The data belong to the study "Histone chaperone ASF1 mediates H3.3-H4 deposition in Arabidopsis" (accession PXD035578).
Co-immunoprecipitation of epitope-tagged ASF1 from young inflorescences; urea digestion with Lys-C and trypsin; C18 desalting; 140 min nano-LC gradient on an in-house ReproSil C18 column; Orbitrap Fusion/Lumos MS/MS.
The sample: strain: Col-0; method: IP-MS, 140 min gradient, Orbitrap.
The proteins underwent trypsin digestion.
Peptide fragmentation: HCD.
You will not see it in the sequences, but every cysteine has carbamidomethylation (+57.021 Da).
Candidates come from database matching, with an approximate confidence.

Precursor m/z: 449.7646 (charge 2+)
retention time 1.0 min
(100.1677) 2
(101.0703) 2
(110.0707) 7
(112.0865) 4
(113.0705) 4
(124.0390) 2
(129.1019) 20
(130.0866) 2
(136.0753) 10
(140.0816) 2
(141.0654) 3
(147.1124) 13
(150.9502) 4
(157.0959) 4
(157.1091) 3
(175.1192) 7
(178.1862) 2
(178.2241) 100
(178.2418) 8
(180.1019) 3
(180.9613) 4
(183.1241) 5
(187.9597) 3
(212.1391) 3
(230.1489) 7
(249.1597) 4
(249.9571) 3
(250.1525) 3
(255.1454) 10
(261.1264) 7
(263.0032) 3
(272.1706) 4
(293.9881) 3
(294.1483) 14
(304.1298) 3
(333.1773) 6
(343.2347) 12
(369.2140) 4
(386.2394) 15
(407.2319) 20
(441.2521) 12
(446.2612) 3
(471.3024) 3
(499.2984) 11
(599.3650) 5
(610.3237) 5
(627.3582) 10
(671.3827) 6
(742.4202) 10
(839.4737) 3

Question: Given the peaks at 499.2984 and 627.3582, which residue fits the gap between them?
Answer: For a gap of 128.0598, the match is glutamine (Q), with residue mass 128.0586.

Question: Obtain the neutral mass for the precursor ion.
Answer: Taking the proton mass 1.00728 off the m/z and then multiplying by 2 gives 897.515 Da.

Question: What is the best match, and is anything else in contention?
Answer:
* RATVAQPR, probability 98%

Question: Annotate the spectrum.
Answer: imm(Q) = 101.0703; imm(R-NH3) = 112.0865; y(1)-H2O = 157.1091; y(1) = 175.1192; b(5)²⁺ = 250.1525; y(2)-NH3 = 255.1454; y(2) = 272.1706; parent-NH3²⁺ = 441.2521; a(5) = 471.3024; b(5) = 499.2984; a(6) = 599.3650; b(6) = 627.3582; y(6) = 671.3827; y(7) = 742.4202

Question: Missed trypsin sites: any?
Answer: 1: after R1.

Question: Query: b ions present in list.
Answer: b5 and b6.

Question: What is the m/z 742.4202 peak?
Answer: m/z 742.4202 is labelled y(7), which refers to the last 7 residues (ATVAQPR), charge 1+.

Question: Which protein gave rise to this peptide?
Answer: RNA polymerase subunit (Q8LD68), residues 308 to 315 (shared; other genes: 2).